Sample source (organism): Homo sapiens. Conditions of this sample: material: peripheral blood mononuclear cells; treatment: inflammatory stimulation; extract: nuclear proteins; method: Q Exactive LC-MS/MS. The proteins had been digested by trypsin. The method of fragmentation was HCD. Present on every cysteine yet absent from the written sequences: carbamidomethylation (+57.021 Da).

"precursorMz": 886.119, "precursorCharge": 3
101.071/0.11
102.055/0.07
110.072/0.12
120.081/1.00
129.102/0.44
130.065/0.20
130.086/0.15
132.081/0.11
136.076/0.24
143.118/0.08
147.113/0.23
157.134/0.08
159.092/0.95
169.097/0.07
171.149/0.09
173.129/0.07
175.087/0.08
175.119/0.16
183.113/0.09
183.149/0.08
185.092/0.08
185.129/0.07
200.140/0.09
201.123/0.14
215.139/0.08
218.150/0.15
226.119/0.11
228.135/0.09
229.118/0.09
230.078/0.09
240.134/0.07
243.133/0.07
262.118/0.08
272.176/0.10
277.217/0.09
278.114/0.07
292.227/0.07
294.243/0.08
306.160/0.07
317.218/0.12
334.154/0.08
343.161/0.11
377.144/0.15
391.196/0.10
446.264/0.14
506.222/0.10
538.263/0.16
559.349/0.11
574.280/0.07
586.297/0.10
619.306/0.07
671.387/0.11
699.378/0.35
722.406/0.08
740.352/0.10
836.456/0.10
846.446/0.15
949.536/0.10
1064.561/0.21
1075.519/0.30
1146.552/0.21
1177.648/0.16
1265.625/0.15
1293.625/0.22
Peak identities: 147.113 (y1), 218.150 (y2), 317.218 (y3), 446.264 (y4), 559.349 (y5), 722.406 (y6), 836.456 (y7), 949.536 (y8), 1064.561 (y9), 1177.648 (y10), 586.297 (b6), 699.378 (b7), 846.446 (b8), 1075.519 (b10), 538.263 (b10++), 1146.552 (b11), 1293.625 (b12), 740.352 (b13++), 129.102 (y1-H2O), 130.086 (y1-NH3), 200.140 (y2-H2O), 201.123 (y2-NH3), 671.387 (a7), 1265.625 (a12), 185.092 (internal PS), 215.139 (internal TI), 228.135 (internal LN), 229.118 (internal LD), 230.078 (internal ND), 243.133 (internal LE), 262.118 (internal FN), 278.114 (internal NY), 306.160 (internal FW-CO), 334.154 (internal FW), 343.161 (internal DLN), 377.144 (internal FND), 391.196 (internal LNY), 506.222 (internal DLNY), 102.055 (immonium E), 120.081 (immonium F), 136.076 (immonium Y), 159.092 (immonium W)
Proposed peptide: RPSSGTIFNDAFWLDLNYLEVAK (0.99)
PTMs: none
Theoretical neutral mass: 2655.3333 Da
Share of listed intensity explained: 79%
From protein: Serine-protein kinase ATM (ATM, Q13315)
Organism: Homo sapiens
Precursor neutral mass: 2655.335 Da